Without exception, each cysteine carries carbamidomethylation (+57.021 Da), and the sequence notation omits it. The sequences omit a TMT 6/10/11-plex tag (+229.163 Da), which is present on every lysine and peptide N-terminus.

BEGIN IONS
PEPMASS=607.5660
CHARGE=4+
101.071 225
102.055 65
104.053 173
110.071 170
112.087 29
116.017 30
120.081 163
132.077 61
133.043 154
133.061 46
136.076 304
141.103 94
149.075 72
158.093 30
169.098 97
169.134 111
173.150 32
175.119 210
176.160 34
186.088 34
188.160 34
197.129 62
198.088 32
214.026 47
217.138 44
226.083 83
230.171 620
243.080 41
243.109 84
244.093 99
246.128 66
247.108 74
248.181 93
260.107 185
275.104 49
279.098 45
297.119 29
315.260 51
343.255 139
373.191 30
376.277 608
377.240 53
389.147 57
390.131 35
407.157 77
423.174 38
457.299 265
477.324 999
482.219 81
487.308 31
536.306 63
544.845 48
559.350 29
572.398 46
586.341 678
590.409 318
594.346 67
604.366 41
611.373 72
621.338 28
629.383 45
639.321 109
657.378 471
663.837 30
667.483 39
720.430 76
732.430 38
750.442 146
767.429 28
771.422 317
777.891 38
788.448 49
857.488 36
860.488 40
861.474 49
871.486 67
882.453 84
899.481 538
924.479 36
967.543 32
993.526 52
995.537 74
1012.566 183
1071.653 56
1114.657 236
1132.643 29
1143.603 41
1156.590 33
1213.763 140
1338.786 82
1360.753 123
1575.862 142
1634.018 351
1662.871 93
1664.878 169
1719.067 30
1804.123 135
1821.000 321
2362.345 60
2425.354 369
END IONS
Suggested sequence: INEANQLMQYDQCLTK (very high, 99%)
PTMs: only the fixed ones
Formula: C98[13C]8H173N25[15N]2O33S2
Theoretical neutral mass: 2426.2340 Da
Error: +0.4 ppm
Explained intensity: 59%
Backbone bonds with an ion: 14 of 15
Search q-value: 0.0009
From protein: N-acetylgalactosaminyltransferase 7 (GALNT7, Q86SF2)
Taxon: Homo sapiens
Peak assignments: 376.277 (y1 +K), 477.324 (y2 +T), 590.409 (y3 +L), 750.442 (y4 +C), 993.526 (y6 +DQ), 1156.590 (y7 +Y), 343.255 (b1 +I), 457.299 (b2 +N), 586.341 (b3 +E), 657.378 (b4 +A), 771.422 (b5 +N), 899.481 (b6 +Q), 1012.566 (b7 +L), 1143.603 (b8 +M), 572.398 (y3-18), 732.430 (y4-18), 860.488 (y5-18), 861.474 (y5-17), 882.453 (b6-17), 995.537 (b7-17), 315.260 (a1), 629.383 (a4), 871.486 (a6), 158.093 (AN-28 internal), 186.088 (AN internal), 226.083 (NE-18 internal), 243.109 (NQ internal), 244.093 (NE internal), 260.107 (MQ internal), 279.098 (YD internal), 373.191 (QLM internal), 407.157 (QYD internal), 101.071 (imm. Q), 102.055 (imm. E), 104.053 (imm. M), 133.043 (imm. C(cam)), 136.076 (imm. Y), 230.171 (intact tag)

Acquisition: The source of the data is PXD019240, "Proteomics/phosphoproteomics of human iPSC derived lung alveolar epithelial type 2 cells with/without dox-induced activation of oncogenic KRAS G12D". Sample organism: Homo sapiens. Recorded for this sample: strain: iPSC line with NKX2-1 GFP and SFTPC tdTomato reporters; material: iPSC-derived alveolar epithelial type 2 cells; genotype: doxycycline-inducible KRAS G12D in AAVS1; extract: whole proteome; tmt mix: doxycycline vs vehicle. Protease used: trypsin. Instrument used: Q Exactive HF-X. Multiply charged fragments may be listed at their singly charged m/z, since the data were charge-deconvoluted.